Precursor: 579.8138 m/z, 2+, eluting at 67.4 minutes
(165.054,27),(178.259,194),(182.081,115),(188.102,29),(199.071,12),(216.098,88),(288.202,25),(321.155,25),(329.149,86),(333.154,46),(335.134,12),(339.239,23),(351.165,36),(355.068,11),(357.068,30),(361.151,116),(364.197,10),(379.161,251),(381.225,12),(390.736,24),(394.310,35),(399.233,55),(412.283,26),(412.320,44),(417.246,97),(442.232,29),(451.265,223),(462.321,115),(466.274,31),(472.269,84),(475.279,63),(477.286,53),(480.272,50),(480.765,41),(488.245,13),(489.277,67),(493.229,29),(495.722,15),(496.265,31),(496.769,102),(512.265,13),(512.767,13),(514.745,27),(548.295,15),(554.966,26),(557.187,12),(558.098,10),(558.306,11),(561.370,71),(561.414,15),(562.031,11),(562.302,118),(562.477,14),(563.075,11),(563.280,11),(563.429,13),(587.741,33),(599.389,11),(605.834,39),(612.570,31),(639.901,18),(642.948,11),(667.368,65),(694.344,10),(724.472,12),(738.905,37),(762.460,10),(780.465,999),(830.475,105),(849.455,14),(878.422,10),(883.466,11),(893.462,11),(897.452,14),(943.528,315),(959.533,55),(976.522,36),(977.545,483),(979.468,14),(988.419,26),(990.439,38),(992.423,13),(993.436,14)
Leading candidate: NTYPIKLFY
How sure: 99%
Formula: C58H83N11O14
Monoisotopic mass: 1157.6121 Da
Mass error: +0.8 ppm
Cleavages seen: 5 of 8
Protein match: Protein transport protein Sec61 subunit alpha isoform 1 (SEC61A1, P61619)
Location: 277-285
Precursor neutral mass: 1157.613 Da
Residues the ladder does not order: N1-T2, P4-K6
Assignments:
mz,ion
182.081,y1+
188.102,a2+
199.071,b2-NH3+
216.098,b2+
329.149,y2+
339.239,internal PIK
351.165,a3+
361.151,b3-H2O+
379.161,b3+
390.736,y6++
442.232,y3+
472.269,y7++
480.272,b8-H2O++
480.765,b8-NH3++
489.277,b8++
599.389,internal PIKLF
780.465,y6+
830.475,b7+
943.528,y7+
959.533,b8-H2O+
977.545,b8+

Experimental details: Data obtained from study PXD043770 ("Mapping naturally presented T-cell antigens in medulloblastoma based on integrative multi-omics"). This sample is of Homo sapiens origin. Conditions of this sample: material: brain tumor tissue; clinical group: medulloblastoma; extract: HLA class I immunoprecipitation (W6/32). Undigested sample; no protease applied. Instrument and fragmentation method: Orbitrap Fusion Lumos, CID.